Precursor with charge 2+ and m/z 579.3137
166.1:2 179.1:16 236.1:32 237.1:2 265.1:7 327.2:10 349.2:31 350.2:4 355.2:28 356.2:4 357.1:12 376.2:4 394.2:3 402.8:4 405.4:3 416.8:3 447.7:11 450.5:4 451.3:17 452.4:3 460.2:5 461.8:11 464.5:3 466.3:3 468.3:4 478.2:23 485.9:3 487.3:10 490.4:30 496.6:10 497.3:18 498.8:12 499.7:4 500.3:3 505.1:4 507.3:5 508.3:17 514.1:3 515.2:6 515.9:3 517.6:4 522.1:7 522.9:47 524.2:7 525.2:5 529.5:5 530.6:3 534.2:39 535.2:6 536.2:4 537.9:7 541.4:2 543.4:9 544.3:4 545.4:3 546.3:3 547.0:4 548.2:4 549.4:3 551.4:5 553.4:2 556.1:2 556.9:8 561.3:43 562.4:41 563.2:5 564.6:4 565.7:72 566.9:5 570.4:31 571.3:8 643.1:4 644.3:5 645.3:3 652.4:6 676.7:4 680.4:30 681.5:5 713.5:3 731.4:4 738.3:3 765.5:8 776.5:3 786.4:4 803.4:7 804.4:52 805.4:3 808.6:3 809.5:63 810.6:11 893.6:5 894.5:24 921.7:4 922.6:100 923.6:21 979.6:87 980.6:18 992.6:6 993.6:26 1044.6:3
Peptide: (tmtpro)-YLVELGC(cam), 0.95
Formula: C46[13C]7H85N9[15N]2O15S
Calculated mass: 1156.6123 Da
Explained intensity: 40%
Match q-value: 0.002
Organism: Homo sapiens
Measured neutral mass: 1156.613 Da
Order not fixed by the main ion series: L2-V3
Peak labels: 179.1 (y1), 236.1 (y2), 349.2 (y3), 478.2 (y4), 468.3 (b1), 680.4 (b3), 809.5 (b4), 922.6 (b5), 979.6 (b6), 460.2 (y4-H2O), 553.4 (a2), 652.4 (a3), 894.5 (a5), 570.4 (precursor-H2O^2), 350.2 (y3 isotope), 681.5 (b3 isotope), 810.6 (b4 isotope), 923.6 (b5 isotope), 980.6 (b6 isotope)

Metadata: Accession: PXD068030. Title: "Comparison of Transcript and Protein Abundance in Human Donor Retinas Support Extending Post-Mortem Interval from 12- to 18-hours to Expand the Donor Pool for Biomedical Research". The sample material stems from Homo sapiens. Recorded for this sample: material: retina (macular punch inferior to fovea); mixed in multiplex: post-mortem interval 12 h and 18 h, 7 donors; fraction: high pH fraction 23% acetonitrile. For digestion, trypsin was used. Spectra were recorded on Orbitrap Eclipse using CID fragmentation. Fragment tolerance: 0.5 m/z.